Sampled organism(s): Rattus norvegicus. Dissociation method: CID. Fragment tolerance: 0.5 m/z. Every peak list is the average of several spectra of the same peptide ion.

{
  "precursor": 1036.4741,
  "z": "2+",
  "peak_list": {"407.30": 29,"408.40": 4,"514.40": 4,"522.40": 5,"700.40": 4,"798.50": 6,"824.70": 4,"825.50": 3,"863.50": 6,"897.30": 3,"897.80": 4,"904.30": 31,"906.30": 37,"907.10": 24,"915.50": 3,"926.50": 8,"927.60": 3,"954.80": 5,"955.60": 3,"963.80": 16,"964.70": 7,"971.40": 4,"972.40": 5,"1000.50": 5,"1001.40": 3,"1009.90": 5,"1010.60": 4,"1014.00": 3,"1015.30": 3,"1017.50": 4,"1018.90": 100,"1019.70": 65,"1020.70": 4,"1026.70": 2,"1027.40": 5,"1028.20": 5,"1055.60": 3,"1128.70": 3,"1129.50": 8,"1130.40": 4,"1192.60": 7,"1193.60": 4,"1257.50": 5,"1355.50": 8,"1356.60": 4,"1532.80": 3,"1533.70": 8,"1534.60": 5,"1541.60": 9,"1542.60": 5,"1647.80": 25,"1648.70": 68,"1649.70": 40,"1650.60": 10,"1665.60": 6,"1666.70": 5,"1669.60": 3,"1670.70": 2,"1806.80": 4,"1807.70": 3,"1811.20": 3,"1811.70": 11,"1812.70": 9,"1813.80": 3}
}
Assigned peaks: 407.30 y3+ | 522.40 y4+ | 798.50 y6+ | 926.50 y7+ | 1055.60 y8+ | 1192.60 y9+ | 1541.60 y11+ | 1806.80 y13+ | 904.30 y13++ | 1017.50 b7+ | 1665.60 b12+ | 514.40 b4-NH3+ | 700.40 b5-NH3+ | 863.50 b6-NH3+ | 1000.50 b7-NH3+ | 1128.70 b8-H2O+ | 1129.50 b8-NH3+ | 1257.50 b9-NH3+ | 1532.80 b11-H2O+ | 1533.70 b11-NH3+ | 1647.80 b12-H2O+ | 1648.70 b12-NH3+ | 1811.70 b13-NH3+ | 963.80 b14++ or y14-H2O++ | 408.40 y3+ iso1 | 927.60 y7+ iso1 | 1001.40 b7-NH3+ iso1 | 1130.40 b8-NH3+ iso1 | 1193.60 y9+ iso1 | 1534.60 b11-NH3+ iso1 | 1542.60 y11+ iso1 | 1649.70 b12-NH3+ iso1 | 1666.70 b12+ iso1 | 1807.70 y13+ iso1 | 1812.70 b13-NH3+ iso1
Best match: QHHQWYHEKFEDYPK, probability 99%
Modified residues: none
Calculated monoisotopic mass: 2070.9337 Da
Share of listed intensity explained: 52%
Bonds covered: 8 of 14
Source protein: 3-oxo-5-alpha-steroid 4-dehydrogenase 1 (Srd5a1, P24008)
Residues: 235-249